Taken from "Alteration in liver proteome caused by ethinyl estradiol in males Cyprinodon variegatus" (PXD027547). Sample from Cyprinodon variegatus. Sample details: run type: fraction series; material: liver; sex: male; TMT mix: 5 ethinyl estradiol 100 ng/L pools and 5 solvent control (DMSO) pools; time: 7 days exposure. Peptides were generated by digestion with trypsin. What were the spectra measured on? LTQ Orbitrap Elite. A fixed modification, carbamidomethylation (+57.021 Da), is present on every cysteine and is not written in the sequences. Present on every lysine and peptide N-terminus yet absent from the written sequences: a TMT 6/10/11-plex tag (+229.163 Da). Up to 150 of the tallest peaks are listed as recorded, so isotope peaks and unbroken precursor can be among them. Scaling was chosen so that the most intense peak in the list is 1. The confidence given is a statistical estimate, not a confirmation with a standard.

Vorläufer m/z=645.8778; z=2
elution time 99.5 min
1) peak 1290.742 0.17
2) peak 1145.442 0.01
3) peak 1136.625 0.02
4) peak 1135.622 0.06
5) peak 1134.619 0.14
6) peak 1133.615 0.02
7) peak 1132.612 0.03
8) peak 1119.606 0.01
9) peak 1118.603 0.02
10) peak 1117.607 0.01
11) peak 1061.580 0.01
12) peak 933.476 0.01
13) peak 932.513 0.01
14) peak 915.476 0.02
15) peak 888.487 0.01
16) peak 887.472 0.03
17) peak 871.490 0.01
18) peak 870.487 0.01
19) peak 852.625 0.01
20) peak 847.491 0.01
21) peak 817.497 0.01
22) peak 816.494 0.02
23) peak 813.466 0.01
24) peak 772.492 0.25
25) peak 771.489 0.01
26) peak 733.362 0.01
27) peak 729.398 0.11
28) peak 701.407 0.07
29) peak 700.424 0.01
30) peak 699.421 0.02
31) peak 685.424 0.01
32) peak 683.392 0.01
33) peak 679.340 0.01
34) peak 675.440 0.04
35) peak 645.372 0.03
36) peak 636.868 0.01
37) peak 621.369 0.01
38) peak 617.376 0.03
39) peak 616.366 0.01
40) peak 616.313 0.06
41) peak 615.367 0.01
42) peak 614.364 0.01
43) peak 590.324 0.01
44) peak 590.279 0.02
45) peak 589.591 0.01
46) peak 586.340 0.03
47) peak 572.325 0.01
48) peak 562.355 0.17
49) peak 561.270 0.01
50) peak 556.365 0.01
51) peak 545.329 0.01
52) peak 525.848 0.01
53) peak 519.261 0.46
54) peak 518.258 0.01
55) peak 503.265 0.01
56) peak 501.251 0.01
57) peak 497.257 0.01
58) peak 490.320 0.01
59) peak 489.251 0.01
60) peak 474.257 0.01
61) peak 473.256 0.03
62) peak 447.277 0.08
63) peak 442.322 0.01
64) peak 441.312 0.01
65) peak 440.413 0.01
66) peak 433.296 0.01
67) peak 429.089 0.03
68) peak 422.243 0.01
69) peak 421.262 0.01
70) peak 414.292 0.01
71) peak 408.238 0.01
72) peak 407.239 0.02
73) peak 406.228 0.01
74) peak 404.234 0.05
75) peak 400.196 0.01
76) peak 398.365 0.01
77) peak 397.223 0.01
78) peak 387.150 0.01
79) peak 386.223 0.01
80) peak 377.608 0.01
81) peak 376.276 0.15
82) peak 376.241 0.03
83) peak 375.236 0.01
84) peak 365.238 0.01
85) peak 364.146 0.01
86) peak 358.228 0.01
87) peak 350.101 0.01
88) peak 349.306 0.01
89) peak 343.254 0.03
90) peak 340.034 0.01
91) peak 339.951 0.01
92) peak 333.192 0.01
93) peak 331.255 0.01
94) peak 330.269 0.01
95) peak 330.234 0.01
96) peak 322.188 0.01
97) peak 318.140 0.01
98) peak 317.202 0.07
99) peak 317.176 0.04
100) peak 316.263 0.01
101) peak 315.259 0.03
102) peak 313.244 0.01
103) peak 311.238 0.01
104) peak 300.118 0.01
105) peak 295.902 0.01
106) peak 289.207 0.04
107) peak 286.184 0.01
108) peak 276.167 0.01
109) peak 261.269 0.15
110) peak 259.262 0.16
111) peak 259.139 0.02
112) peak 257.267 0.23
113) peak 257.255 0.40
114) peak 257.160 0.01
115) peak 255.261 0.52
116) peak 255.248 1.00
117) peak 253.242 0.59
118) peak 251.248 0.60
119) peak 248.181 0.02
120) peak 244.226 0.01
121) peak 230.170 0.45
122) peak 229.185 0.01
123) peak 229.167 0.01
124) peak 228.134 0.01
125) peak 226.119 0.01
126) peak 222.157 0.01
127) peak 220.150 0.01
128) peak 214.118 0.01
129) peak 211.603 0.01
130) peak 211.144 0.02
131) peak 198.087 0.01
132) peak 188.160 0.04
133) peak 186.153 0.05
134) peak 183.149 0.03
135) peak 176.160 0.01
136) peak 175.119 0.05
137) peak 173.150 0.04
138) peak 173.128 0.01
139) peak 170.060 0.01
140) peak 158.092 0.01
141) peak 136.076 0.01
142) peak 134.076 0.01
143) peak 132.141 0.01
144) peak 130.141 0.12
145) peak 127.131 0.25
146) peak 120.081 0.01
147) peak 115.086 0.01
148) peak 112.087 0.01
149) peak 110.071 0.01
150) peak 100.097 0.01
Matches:
#1 SSDPLWK (confidence 99%)
Modified residues: only the fixed ones
Calculated mass: 1289.7385 Da
Precursor error: +1.9 ppm
Explained intensity: 33%
Bond coverage: 6 of 6
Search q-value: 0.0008
Protein: Phospholipase B-like (A0A3Q2E1D8)
Residues: 140-146
Measured neutral mass: 1289.741 Da
Annotation:
| m/z | ion |
|---|---|
| 127.131 | reporter ion |
| 130.141 | reporter ion |
| 230.170 | intact tag |
| 289.207 | a1 |
| 300.118 | int SDP |
| 317.202 | b1 |
| 376.241 | a2 |
| 376.276 | y1 |
| 386.223 | b2-H2O |
| 397.223 | int PLW |
| 404.234 | b2 |
| 501.251 | b3-H2O |
| 519.261 | b3 |
| 545.329 | y2-NH3 |
| 562.355 | y2 |
| 616.313 | b4 |
| 636.868 | precursor-H2O 2+ |
| 675.440 | y3 |
| 701.407 | a5 |
| 729.398 | b5 |
| 772.492 | y4 |
| 870.487 | y5-NH3 |
| 871.490 | y5-NH3 13C |
| 915.476 | b6 |
| 1290.742 | precursor |